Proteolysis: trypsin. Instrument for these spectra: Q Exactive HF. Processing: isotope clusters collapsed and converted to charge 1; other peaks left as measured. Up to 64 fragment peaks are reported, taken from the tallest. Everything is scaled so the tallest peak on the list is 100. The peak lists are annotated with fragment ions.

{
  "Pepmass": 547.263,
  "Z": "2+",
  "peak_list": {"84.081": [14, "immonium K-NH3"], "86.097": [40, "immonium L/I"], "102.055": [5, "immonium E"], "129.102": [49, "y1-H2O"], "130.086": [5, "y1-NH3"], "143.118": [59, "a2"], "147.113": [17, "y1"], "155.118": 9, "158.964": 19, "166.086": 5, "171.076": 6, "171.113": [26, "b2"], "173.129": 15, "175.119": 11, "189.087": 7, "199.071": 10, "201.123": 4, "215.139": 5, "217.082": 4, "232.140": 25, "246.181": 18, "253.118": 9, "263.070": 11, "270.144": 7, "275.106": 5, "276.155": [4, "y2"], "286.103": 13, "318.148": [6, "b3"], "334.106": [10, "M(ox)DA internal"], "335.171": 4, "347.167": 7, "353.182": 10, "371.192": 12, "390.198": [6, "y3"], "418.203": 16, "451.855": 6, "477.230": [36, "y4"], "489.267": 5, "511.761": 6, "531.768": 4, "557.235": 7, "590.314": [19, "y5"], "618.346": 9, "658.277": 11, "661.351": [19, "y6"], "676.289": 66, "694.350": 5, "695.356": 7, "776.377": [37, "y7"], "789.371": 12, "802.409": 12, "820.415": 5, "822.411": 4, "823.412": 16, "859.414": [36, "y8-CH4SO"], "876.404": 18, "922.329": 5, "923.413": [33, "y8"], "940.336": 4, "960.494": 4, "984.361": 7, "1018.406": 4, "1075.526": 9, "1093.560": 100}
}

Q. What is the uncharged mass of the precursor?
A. 1092.511 Da = 2 × (m/z − 1.00728).

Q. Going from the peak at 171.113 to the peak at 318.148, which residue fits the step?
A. The difference is 147.035, which corresponds to methionine (M) with oxidation, residue mass 147.035.

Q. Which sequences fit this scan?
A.
  AVM(ox)DAISNEK | 0.99

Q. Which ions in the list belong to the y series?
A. y1, y2, y3, y4, y5, y6, y7 and y8.